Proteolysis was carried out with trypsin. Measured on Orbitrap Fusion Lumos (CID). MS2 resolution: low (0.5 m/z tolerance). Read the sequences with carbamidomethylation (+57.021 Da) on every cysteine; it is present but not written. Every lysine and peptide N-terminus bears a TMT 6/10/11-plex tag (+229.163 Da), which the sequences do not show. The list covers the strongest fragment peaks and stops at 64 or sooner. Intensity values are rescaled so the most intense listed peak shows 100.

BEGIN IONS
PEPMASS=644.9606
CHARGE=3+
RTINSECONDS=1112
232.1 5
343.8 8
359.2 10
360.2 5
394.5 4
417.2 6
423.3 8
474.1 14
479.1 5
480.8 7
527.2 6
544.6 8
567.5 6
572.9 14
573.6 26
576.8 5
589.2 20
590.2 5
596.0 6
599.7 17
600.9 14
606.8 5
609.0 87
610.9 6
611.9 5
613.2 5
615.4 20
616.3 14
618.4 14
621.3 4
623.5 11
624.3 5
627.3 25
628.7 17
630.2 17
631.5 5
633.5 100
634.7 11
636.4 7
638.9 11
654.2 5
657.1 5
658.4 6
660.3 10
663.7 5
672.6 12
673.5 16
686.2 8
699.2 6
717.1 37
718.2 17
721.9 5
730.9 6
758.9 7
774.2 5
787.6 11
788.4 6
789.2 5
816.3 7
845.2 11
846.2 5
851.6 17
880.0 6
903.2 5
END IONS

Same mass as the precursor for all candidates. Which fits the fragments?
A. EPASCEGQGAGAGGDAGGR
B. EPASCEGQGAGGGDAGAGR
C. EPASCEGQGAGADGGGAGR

C fits best. Matched b and y ions by option: 14 for A, 13 for B and 16 for C.

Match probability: 99%
Marked peaks:
b10^2+: 609.0
y9: 717.1
b9^2+: 573.6
y7: 589.2
b17^2+: 851.6
b10-18^2+: 599.7
y9 isotope: 718.2
y6: 474.1
b12^2+: 672.6
y18^2+ or b15^2+: 787.6
y11: 845.2
precursor-18^3+: 638.9
y8 or y15^2+: 660.3
b1 or y9^2+: 359.2
y11^2+: 423.3
b3: 527.2
y5: 417.2
y11 isotope: 846.2
y2: 232.1
b6: 903.2
b5: 774.2
y7 isotope: 590.2
y10^2+: 394.5